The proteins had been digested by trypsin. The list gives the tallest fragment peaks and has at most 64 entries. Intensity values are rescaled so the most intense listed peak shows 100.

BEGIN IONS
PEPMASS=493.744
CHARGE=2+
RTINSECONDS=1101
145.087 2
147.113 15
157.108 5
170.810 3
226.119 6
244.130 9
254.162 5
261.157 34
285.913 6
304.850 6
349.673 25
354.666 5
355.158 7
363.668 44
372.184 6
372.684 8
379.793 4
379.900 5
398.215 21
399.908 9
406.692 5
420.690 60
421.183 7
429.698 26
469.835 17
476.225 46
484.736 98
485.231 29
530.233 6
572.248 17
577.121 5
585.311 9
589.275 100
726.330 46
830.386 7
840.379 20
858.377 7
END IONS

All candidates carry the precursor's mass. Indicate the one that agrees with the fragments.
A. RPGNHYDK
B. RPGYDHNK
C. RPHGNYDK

Candidate B: RPGYDHNK.

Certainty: 0.98
Fragment assignments:
- y1, 147.113
- y2, 261.157
- y3, 398.215
- y7, 830.386
- b2, 254.162
- b5, 589.275
- b6, 726.330
- b6^2, 363.668
- b7, 840.379
- b7^2, 420.690
- y2-17, 244.130
- y7-18^2, 406.692
- b5-17, 572.248
- b6-18^2, 354.666
- b6-17^2, 355.158
- precursor-18^2, 484.736
- precursor-17^2, 485.231